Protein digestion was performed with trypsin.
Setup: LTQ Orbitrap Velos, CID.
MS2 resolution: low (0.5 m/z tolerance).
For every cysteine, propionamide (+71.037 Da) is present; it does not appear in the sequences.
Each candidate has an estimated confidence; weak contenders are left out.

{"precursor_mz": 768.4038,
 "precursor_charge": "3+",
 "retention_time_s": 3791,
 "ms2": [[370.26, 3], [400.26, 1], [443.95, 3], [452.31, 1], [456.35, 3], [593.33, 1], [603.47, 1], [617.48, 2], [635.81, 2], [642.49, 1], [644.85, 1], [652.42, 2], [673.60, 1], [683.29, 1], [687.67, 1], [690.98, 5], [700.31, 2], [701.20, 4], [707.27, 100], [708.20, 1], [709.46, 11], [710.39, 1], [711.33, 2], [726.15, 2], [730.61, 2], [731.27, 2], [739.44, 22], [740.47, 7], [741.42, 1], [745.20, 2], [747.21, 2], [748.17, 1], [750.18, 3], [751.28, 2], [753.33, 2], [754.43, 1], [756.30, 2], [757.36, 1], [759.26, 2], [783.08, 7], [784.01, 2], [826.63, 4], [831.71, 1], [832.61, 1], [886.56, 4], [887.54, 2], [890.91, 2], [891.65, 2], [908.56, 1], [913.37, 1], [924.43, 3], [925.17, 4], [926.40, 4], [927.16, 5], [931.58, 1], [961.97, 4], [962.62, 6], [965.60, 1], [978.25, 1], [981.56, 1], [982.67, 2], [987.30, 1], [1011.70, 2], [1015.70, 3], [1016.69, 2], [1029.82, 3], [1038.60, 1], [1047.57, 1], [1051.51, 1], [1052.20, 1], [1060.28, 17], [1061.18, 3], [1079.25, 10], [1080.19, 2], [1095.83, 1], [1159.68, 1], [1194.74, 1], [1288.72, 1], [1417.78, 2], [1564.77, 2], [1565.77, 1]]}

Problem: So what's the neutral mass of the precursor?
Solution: 2302.190 Da, which is the difference m/z − 1.00728 multiplied by 3.

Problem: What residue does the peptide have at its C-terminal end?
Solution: That is lysine (K).

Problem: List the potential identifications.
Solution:
1. IAPVAAEYDKTEEFPWPIVK, 0.99

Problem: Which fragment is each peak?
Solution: 456.35: y_4, 739.44: y_6, 370.26: y_6^2, 886.56: y_7, 443.95: y_7^2, 1015.70: y_8, 826.63: y_13^2, 961.97: y_16^2, 1060.28: y_18^2, 707.27: y_18^3, 652.42: b_7, 1417.78: b_13, 709.46: b_13^2, 783.08: b_14^2, 924.43: b_16^2, 1029.82: b_18^2, 1079.25: b_19^2, 740.47: y_6+i, 887.54: y_7+i, 1016.69: y_8+i

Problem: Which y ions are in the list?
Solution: y4, y6, y7, y8, y13, y16 and y18.

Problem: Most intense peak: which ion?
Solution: m/z 707.27 is identified as y_18^3, representing the last 18 residues (PVAAEYDKTEEFPWPIVK), charge 3+.